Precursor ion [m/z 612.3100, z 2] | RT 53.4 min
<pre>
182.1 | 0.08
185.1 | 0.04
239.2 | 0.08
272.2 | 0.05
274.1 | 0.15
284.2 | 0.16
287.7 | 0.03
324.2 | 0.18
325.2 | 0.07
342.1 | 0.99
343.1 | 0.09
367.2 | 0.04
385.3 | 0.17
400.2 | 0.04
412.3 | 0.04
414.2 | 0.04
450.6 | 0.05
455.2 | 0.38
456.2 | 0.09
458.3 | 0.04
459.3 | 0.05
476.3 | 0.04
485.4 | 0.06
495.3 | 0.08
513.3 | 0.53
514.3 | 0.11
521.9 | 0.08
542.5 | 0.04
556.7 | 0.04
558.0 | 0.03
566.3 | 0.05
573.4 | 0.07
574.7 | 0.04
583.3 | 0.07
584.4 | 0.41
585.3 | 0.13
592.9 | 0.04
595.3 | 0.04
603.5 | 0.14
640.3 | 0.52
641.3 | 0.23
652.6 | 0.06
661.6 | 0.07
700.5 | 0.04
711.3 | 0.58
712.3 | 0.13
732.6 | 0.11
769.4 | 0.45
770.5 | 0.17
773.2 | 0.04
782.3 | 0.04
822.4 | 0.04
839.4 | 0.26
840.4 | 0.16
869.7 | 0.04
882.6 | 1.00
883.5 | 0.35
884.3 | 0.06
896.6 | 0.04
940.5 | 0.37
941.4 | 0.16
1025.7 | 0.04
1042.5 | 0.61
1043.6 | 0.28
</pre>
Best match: IAVTGAAGQIC(+57.02)Y
Estimated probability: 99%
Molecular formula: C53H86N14O17S
Precursor error: +3.1 ppm
Share of listed intensity explained: 83%
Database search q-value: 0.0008
Specificity: one end was not made by the enzyme
Labelled peaks: 182.1 is y1; 185.1 is b2; 284.2 is b3; 324.2 is y2-H2O; 342.1 is y2; 367.2 is b4-H2O; 385.3 is b4; 414.2 is a5; 455.2 is y3; 456.2 is y3 iso1; 485.4 is a6; 495.3 is b6-H2O; 513.3 is b6; 514.3 is b6 iso1; 566.3 is b7-H2O; 583.3 is y4; 584.4 is b7; 585.3 is b7 iso1; 603.5 is precursor-H2O++; 640.3 is y5; 711.3 is y6; 712.3 is y6 iso1; 769.4 is b9; 770.5 is b9 iso1; 782.3 is y7; 822.4 is y8-NH3; 839.4 is y8; 840.4 is y8 iso1; 882.6 is b10; 883.5 is b10 iso1; 940.5 is y9; 941.4 is y9 iso1; 1025.7 is b11-NH3; 1042.5 is b11; 1043.6 is b11 iso1

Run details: Source organism: Cutibacterium granulosum DSM 20700. The protein sample was treated with trypsin for digestion. For these measurements the instrument was Orbitrap Fusion Lumos and fragmentation was done by CID. Fragment m/z values are accurate only to about 0.5.